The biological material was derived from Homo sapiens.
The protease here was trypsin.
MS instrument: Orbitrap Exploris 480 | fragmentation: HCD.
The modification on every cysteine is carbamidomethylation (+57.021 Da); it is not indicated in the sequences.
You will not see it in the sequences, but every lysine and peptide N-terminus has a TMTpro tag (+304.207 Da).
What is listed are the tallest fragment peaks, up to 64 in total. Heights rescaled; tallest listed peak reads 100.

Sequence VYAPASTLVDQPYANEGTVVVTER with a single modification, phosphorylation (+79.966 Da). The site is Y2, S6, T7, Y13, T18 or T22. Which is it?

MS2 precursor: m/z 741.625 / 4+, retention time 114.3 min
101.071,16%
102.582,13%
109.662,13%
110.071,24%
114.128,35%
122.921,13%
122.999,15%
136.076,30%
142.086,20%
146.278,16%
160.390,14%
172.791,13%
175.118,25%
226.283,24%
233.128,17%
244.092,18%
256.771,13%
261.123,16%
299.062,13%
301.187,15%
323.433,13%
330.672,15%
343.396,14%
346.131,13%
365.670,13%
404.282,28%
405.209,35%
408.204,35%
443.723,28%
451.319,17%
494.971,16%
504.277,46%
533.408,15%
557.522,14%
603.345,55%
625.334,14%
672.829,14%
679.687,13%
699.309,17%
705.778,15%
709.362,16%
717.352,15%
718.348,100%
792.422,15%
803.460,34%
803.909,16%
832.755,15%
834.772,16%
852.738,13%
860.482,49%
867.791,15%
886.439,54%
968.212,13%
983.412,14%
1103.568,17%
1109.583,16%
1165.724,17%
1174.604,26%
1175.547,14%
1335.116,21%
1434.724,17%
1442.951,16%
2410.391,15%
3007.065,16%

Result: site Y2, VY[Phospho]APASTLVDQPYANEGTVVVTER. b3 at 718.348 and b5 at 886.439 will fit Y2 but will not fit S6. Fits Y2, not T7: b3 at 718.348 and b5 at 886.439. Ion(s) b3 at 718.348, b5 at 886.439 and y13 at 1434.724: match for Y2, no match for Y13.

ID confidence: very high, 99%
Matched peaks:
y1: 175.12
y3: 405.21
y4: 504.28
y5: 603.35
y7: 803.46
y8: 860.48
y10: 1103.57
y11: 1174.60
y13: 1434.72
b1: 404.28
b3: 718.35
b5: 886.44
imm(Q): 101.07
imm(Y): 136.08